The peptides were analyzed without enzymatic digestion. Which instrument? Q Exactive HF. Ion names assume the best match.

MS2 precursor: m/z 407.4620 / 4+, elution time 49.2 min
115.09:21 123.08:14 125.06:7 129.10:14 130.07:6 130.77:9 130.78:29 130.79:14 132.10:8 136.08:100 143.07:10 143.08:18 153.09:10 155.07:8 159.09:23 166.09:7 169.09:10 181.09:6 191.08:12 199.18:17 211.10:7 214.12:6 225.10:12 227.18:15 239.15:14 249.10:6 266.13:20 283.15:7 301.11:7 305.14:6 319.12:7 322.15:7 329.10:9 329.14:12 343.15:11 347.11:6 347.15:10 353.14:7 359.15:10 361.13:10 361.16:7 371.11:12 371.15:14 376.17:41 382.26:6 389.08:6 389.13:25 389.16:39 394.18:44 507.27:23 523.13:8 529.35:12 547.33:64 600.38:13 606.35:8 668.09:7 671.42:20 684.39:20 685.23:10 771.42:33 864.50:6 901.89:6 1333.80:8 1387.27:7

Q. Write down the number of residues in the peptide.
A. Residues: 12.

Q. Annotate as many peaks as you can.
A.
* 136.08 = immonium Y
* 159.09 = immonium W
* 166.09 = y1
* 249.10 = b2-NH3
* 266.13 = b2
* 322.15 = SHP internal
* 376.17 = b3-H2O
* 382.26 = PRK internal
* 394.18 = b3
* 507.27 = b4
* 547.33 = y4
* 684.39 = y5
* 771.42 = y6

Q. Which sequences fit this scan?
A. HQQLYWSHPRKF
Estimated probability: 99%

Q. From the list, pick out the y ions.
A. y1, y4, y5 and y6.

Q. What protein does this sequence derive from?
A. Small ribosomal subunit protein uS14 (RPS29, P62273), residues 3 to 14.

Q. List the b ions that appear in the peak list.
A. b2, b3 and b4.

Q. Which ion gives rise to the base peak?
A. The signal at m/z 136.08 corresponds to immonium Y, namely the immonium ion of tyrosine.